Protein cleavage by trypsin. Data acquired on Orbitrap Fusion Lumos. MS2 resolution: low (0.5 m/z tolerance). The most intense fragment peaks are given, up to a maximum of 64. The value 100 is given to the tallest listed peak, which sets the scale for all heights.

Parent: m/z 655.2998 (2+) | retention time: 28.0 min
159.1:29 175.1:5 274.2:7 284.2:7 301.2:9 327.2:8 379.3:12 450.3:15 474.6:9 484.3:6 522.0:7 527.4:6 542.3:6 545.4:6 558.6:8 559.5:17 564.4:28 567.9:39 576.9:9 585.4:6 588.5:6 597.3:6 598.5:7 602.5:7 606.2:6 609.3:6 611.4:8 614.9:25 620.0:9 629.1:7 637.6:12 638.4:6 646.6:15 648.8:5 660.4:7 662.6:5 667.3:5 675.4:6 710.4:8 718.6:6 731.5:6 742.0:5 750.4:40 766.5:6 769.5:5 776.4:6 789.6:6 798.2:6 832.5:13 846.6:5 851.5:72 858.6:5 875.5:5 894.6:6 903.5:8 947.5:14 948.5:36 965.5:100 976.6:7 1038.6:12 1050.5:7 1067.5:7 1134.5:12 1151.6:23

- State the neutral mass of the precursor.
  Take the m/z, subtract 1.00728, multiply what remains by 2, and you get 1308.585 Da.

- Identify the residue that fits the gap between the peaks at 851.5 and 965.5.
  The step is 114.0; asparagine (N) has residue mass 114.0 and matches it.

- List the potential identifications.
  ASWNTE(cam)NAGFR (strong)

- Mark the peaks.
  {"y1": 175.1, "y3": 379.3, "y4": 450.3, "y5": 564.4, "y6": 750.4, "y7": 851.5, "y8": 965.5, "y9": 1151.6, "y10^2": 620.0, "y8-H2O": 947.5, "y8-NH3": 948.5, "y9-NH3": 1134.5, "b3-H2O": 327.2, "b5-H2O": 542.3, "a8": 903.5, "precursor-H2O^2": 646.6}

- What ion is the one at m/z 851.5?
  The signal at m/z 851.5 corresponds to y7, namely the last 7 residues (TENAGFR), charge 1+.

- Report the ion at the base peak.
  m/z 965.5: y8, the last 8 residues (NTENAGFR), charge 1+.

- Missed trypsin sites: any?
  Zero.